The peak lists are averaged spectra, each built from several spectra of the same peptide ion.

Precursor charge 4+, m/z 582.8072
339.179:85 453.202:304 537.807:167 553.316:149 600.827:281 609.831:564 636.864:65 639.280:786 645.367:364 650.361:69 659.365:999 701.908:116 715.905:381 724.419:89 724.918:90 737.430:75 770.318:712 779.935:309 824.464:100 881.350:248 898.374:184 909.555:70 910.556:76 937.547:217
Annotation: y3 +DYR = 453.20, y4 +W = 639.28, y5 +M = 770.32, y6 +Q = 898.37, b4 = 553.32, b6 +LA = 737.43, b7 +S = 824.46, b8 +L = 937.55, b9++ +H = 537.81, b11++ +SG = 609.83, b12++ +V = 659.37, b13++ +I = 715.91, b14++ +Q = 779.94, y6-NH3 = 881.35, b11-H2O++ = 600.83, b12-H2O++ = 650.36, a8 = 909.56, a8 iso1 = 910.56
Best match: RPWILASLHSGVIQMWDYR
Confidence in the match: 0.99
Alternative assignments: none close
Modifications: none
Calculated monoisotopic mass: 2327.1997 Da
Explained intensity: 88%
Bonds covered: 11 of 18
Stretches of unproven order: R1-I4, L5-A6, S10-G11, D17-R19

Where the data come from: Source species: Zea mays. Frag. method: CID.